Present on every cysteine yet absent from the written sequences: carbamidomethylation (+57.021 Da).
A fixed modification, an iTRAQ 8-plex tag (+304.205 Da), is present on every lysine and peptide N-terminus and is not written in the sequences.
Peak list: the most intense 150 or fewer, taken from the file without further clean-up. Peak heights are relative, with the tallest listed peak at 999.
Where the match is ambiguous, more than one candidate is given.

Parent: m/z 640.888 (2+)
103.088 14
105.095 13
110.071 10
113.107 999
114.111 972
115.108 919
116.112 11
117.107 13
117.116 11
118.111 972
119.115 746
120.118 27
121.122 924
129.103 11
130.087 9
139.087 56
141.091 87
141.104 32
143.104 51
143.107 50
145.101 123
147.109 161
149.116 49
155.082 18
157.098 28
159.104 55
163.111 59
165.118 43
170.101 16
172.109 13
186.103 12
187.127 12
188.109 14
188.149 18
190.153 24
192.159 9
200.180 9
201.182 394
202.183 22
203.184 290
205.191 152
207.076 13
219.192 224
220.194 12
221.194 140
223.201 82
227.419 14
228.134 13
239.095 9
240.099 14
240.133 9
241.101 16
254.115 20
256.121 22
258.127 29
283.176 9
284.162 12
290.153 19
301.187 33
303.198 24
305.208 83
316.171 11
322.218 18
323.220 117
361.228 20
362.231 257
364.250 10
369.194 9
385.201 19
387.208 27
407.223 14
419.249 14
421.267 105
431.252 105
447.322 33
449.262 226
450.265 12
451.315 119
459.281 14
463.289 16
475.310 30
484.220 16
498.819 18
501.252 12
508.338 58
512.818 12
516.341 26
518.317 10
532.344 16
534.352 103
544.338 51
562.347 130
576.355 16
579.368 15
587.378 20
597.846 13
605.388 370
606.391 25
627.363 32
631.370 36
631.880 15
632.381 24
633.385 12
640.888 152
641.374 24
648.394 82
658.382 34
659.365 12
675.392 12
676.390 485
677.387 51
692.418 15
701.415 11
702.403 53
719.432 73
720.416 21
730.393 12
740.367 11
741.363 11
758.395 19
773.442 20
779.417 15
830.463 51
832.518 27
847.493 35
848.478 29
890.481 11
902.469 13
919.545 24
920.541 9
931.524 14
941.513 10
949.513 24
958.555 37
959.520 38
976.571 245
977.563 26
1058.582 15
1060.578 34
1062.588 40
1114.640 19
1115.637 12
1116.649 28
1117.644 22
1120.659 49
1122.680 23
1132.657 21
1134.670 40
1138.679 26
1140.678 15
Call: GSLNPGK, near certain, 99%
Modifications: only the fixed ones | Calculated monoisotopic mass: 1279.7710 Da | Intensity explained: 66% | Bonds covered: 6 of 6 | Neutral mass: 1279.761 Da
Fragment assignments: 451.315 [y1]; 508.338 [y2]; 605.388 [y3]; 719.432 [y4]; 832.518 [y5]; 919.545 [y6]; 362.231 [b1]; 449.262 [b2]; 562.347 [b3]; 676.390 [b4]; 773.442 [b5]; 830.463 [b6]; 587.378 [y3-18]; 702.403 [y4-17]; 431.252 [b2-18]; 544.338 [b3-18]; 658.382 [b4-18]; 659.365 [b4-17]; 421.267 [a2]; 534.352 [a3]; 648.394 [a4]; 631.880 [prec-18^2+]; 632.381 [prec-17^2+]; 640.888 [prec^2+]; 113.107 [reporter]; 114.111 [reporter]; 115.108 [reporter]; 116.112 [reporter]; 117.107 [reporter]; 117.116 [reporter]; 118.111 [reporter]; 119.115 [reporter]; 120.118 [reporter]; 121.122 [reporter]; 450.265 [b2 13C]; 606.391 [y3 13C]; 920.541 [y6 13C]

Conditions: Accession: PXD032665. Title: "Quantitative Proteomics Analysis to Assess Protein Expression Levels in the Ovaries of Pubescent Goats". Sample from Capra hircus. Sample details: strain: Anhui white goat; material: ovary; itraq mix: prepubertal and pubertal ovaries. The peptides result from digestion with trypsin. The instrument was Q Exactive HF.